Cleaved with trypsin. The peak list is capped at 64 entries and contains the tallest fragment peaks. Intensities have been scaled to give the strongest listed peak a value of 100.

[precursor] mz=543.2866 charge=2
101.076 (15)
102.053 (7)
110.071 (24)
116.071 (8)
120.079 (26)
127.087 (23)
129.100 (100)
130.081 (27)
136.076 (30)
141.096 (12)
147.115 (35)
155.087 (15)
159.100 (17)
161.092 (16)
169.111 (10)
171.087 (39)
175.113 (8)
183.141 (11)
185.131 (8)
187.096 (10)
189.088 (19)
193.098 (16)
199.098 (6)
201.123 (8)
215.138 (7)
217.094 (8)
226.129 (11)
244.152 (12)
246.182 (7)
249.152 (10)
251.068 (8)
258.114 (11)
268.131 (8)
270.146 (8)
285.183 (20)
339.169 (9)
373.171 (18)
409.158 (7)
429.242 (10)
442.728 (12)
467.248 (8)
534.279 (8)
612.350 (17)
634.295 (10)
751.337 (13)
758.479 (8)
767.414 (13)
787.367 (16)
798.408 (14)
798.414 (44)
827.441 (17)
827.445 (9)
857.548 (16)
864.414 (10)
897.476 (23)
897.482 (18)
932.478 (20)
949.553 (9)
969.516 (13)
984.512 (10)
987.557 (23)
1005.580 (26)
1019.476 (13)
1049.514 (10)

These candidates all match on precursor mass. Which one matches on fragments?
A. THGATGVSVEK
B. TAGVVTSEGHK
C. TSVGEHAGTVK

C, namely TSVGEHAGTVK.

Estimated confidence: 90%
Labelled peaks: {"110.071": "immonium H", "147.115": "y1", "161.092": "a2", "189.088": "b2", "246.182": "y2", "270.146": "b3-H2O", "534.279": "prec-H2O++", "612.350": "y6", "798.408": "y8", "897.482": "y9", "984.512": "y10"}